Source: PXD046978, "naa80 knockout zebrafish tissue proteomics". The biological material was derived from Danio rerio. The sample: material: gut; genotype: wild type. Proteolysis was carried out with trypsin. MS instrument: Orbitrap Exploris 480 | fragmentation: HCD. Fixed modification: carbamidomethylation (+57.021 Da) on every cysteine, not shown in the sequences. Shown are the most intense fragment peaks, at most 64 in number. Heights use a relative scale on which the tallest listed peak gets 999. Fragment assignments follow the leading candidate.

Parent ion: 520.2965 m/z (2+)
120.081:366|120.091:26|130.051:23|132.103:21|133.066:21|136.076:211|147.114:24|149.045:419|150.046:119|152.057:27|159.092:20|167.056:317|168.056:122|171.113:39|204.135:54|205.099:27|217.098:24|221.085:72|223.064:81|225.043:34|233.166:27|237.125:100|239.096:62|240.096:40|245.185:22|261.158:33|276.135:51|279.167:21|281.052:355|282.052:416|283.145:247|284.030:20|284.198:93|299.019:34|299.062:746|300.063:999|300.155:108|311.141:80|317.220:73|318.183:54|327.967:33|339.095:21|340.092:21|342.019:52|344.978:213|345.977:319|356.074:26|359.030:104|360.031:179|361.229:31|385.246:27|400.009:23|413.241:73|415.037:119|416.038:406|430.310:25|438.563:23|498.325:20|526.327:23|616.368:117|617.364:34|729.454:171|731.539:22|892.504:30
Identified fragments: 120.08 (immonium F) | 283.15 (a2) | 136.08 (immonium Y) | 729.45 (y7) | 616.37 (y6) | 311.14 (b2) | 317.22 (y3) | 204.14 (y2) | 147.11 (y1)
Best match: FYIGEIIGK
How sure: good
Other possibilities: none found
Modified residues: none
Formula: C51H78N10O13
Bonds covered: 5 of 8
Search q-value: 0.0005
Protein match: ATP synthase subunit g (atp5l, Q6P6E0)
Position in protein: 87-95
Measured neutral mass: 1038.578 Da
Cleavage: one end was not made by the enzyme
Stretches of unproven order: F1-Y2, G4-I6